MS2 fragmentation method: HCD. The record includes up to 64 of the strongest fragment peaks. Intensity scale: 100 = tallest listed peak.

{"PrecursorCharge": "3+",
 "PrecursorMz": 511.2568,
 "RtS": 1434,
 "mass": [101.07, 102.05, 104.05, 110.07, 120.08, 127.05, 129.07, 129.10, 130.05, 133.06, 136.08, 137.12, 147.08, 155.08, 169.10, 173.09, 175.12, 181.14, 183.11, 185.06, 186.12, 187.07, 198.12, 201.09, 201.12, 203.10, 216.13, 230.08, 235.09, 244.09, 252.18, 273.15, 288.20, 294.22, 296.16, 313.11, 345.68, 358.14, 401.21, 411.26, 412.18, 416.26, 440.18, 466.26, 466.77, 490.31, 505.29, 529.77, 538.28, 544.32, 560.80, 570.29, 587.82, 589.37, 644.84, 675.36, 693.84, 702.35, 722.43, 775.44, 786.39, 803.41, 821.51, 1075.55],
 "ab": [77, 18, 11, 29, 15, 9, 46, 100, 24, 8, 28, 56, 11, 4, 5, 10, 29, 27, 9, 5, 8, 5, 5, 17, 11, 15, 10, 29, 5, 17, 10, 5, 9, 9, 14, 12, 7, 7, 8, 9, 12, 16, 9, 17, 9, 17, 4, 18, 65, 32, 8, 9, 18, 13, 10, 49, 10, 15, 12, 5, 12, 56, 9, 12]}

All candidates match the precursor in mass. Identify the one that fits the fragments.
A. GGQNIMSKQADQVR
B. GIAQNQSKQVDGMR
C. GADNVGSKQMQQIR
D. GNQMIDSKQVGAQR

C fits best. Matched ions (b and y): 2 for A, 1 for B, 15 for C and 1 for D.

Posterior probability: 0.99
Annotated peaks:
101.07: a_2+
104.05: immonium M
129.07: b_2+
175.12: y_1+
187.07: AD internal
198.12: SK-H2O internal
216.13: SK internal
230.08: DN internal
244.09: b_3+
273.15: GSK internal
288.20: y_2+
358.14: b_4+
401.21: GSKQ internal
416.26: y_3+
440.18: b_5-NH3+
466.26: y_7++
529.77: y_9-NH3++
538.28: y_9++
544.32: y_4+
587.82: y_10++
644.84: y_11++
675.36: y_5+
693.84: y_12-NH3++
702.35: y_12++
786.39: y_6-NH3+
803.41: y_6+
1075.55: y_9+